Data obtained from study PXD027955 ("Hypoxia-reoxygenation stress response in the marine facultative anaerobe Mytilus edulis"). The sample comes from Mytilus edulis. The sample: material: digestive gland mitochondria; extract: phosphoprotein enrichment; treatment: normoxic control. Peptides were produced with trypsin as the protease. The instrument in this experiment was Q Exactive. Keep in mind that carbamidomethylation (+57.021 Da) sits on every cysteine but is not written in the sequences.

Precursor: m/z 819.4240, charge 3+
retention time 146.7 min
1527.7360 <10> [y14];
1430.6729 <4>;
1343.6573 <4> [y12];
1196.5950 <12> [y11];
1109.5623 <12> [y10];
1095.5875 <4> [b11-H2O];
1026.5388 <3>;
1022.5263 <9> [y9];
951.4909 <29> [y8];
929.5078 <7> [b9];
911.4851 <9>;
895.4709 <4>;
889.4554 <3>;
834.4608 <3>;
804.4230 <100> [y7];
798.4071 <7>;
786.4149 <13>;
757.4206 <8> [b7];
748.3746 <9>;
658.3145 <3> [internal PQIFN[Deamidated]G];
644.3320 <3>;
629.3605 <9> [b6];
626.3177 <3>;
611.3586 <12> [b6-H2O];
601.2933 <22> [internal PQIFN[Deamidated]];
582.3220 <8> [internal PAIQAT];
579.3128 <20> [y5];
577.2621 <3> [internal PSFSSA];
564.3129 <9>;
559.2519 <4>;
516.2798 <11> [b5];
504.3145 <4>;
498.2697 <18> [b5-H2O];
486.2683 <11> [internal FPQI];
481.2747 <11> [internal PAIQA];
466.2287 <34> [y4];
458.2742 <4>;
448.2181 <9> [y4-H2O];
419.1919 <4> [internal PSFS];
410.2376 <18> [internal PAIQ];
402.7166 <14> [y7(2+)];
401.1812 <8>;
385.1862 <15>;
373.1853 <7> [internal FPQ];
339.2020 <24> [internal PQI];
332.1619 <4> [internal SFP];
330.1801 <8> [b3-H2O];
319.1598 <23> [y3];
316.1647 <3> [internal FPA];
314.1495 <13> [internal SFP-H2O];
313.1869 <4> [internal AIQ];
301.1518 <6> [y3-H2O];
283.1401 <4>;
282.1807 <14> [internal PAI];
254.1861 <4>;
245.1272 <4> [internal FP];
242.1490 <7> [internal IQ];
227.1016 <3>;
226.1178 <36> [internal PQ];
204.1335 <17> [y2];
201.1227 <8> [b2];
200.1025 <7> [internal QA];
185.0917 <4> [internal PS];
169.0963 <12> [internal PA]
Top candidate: ISFPAIQATPSFSSAFPQIFN[Deamidated]GK
ID confidence: very strong, 99%
Modifications: deamidation on N21
Formula: C116H170N26O33
Theoretical neutral mass: 2455.2424 Da
Precursor error: +3.2 ppm
Intensity explained: 84%
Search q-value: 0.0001
Precursor neutral mass: 2455.250 Da